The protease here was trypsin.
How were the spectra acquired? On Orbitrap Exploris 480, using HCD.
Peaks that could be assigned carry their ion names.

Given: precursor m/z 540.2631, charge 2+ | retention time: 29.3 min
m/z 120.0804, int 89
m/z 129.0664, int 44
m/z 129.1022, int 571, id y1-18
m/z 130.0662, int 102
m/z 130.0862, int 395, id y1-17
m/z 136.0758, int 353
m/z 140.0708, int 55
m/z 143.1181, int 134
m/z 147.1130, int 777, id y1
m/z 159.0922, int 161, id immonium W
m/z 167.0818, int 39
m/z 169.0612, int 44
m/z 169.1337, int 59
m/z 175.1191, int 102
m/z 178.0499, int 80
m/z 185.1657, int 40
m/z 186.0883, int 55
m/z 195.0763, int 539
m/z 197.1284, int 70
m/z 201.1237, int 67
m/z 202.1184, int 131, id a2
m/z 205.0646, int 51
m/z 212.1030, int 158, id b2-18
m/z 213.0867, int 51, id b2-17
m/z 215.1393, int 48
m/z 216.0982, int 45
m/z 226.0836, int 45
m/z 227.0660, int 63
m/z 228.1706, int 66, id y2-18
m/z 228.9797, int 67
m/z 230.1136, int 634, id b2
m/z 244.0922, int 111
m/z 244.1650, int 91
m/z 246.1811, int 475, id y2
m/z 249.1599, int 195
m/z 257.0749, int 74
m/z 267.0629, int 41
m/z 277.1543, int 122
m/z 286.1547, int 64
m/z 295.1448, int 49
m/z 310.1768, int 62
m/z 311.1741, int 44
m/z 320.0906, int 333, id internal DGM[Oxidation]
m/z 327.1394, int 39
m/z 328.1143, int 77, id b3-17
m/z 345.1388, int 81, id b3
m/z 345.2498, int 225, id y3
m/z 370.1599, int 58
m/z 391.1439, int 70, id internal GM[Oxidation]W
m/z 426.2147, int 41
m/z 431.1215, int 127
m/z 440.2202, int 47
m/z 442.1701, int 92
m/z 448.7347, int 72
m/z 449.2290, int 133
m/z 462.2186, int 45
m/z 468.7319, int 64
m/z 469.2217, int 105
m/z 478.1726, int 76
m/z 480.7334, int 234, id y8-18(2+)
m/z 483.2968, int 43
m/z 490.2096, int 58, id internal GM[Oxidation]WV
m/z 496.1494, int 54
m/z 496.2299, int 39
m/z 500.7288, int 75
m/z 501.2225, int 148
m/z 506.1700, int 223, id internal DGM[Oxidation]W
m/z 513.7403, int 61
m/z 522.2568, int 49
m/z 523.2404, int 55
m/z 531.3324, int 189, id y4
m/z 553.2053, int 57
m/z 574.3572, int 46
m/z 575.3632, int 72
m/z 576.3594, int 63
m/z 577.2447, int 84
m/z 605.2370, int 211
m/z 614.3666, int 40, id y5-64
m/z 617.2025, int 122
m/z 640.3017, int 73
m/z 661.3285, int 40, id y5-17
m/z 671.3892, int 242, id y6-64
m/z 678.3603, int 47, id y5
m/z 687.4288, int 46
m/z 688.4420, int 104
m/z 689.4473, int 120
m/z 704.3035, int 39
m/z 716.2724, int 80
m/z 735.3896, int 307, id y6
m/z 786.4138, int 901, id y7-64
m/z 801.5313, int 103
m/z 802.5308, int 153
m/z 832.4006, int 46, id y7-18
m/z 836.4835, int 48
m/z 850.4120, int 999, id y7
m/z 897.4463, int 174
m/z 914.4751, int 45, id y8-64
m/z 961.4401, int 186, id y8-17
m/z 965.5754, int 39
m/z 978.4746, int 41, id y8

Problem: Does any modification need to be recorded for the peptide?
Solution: Yes. Present: oxidation on M5.

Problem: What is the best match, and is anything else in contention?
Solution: TQDGM[Oxidation]WVVK (confident, 99%)

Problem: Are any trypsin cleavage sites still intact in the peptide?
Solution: No missed sites.

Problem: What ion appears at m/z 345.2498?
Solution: The signal at m/z 345.2498 is annotated y3: the last 3 residues (VVK), charge 1+.

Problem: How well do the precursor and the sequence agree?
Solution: The calculated m/z is 540.2631, so the error is -0.1 ppm.

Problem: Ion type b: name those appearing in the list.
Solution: b2 and b3.